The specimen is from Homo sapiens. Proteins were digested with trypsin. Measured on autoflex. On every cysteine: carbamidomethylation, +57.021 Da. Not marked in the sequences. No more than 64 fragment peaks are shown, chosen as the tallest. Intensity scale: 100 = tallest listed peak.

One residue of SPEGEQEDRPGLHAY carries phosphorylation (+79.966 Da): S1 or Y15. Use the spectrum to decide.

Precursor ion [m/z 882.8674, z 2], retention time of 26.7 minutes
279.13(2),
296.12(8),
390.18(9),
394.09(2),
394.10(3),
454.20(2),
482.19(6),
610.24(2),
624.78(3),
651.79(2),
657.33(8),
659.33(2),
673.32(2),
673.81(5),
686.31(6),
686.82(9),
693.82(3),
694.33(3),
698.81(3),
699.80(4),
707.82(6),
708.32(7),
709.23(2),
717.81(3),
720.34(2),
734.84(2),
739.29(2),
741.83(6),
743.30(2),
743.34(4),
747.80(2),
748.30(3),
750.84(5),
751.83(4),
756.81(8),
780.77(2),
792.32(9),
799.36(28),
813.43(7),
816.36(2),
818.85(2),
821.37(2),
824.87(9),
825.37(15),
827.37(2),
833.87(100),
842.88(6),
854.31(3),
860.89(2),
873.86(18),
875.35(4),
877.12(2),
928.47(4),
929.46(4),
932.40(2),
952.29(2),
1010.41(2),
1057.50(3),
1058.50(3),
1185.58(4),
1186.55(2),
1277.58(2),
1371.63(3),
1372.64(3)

The signal assigned to y(3) at 390.18, b(14)^2 at 792.32 and y(14)^2 at 799.36 is compatible with S1 and not with Y15. The modification lies on S1, hence S[Phospho]PEGEQEDRPGLHAY.

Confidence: 99%
Explained peaks:
b(3)-H3PO4: 296.12
y(3): 390.18
b(3): 394.10
b(5)-H3PO4: 482.19
b(6)-H3PO4: 610.24
y(6): 657.33
y(12)^2: 686.31
y(12)^2 M+1: 686.82
b(13)-H3PO4^2: 707.82
b(13)-H3PO4^2 M+1: 708.32
b(7)-H3PO4: 739.29
y(13)-H2O^2: 741.83
b(14)-H3PO4^2: 743.34
b(13)-H2O^2: 747.80
b(13)-NH3^2: 748.30
y(13)^2: 750.84
b(13)^2: 756.81
b(14)^2: 792.32
y(14)^2: 799.36
y(7): 813.43
parent-H3PO4^2: 833.87
b(8)-H3PO4: 854.31
parent-H2O^2: 873.86
y(8): 928.47
b(8): 952.29
b(9)-H3PO4: 1010.41
y(9): 1057.50
y(9) M+1: 1058.50
y(10): 1185.58
b(12)-H3PO4: 1277.58
y(12): 1371.63
y(12) M+1: 1372.64